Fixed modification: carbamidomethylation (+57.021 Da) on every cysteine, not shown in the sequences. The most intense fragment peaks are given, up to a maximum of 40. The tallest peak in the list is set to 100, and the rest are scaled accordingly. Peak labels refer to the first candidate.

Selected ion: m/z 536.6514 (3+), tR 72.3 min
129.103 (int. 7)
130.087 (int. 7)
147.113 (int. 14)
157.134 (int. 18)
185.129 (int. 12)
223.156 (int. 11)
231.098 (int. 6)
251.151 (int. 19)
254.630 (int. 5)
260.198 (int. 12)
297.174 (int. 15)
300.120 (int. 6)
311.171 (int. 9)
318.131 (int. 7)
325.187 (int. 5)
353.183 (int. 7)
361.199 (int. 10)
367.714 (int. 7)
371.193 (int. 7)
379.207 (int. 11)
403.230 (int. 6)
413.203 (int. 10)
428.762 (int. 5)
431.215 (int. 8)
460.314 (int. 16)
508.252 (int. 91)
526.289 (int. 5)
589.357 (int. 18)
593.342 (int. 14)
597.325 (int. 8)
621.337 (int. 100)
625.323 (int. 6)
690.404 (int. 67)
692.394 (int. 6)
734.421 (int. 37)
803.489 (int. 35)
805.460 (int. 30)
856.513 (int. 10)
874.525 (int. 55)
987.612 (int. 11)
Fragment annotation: 147.113 -> y1 +K | 260.198 -> y2 +I | 460.314 -> y4 +SL | 589.357 -> y5 +E | 690.404 -> y6 +T | 803.489 -> y7 +L | 874.525 -> y8 +A | 987.612 -> y9 +I | 251.151 -> b2 +HI | 379.207 -> b3 +Q | 508.252 -> b4 +E | 254.630 -> b4 2+ | 621.337 -> b5 +I | 311.171 -> b5 2+ | 734.421 -> b6 +I | 367.714 -> b6 2+ | 805.460 -> b7 +A | 403.230 -> b7 2+ | 129.103 -> y1-H2O | 130.087 -> y1-NH3 | 856.513 -> y8-H2O | 428.762 -> y8-H2O 2+ | 361.199 -> b3-H2O | 223.156 -> a2 | 593.342 -> a5 | 157.134 -> int. IA-CO | 185.129 -> int. IA | 231.098 -> int. TE | 300.120 -> int. TES-H2O | 318.131 -> int. TES | 353.183 -> int. IQE-H2O | 371.193 -> int. IQE | 431.215 -> int. LTES
Putative IDs:
  HIQEIIALTESLIK (0.99)
Modifications: none
Monoisotopic mass: 1606.9294 Da
Precursor error: +1.8 ppm
Share of listed intensity explained: 93%
Bond coverage: 11 of 13
Source protein: Cysteine--tRNA ligase (cysS, Q7N0S5)
Position in protein: 117-130
Observed mass: 1606.932 Da
Stretches of unproven order: H1-I2, S11-L12

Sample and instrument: The analysed material came from Photorhabdus laumondii. Digested with trypsin. For these measurements the instrument was Q Exactive.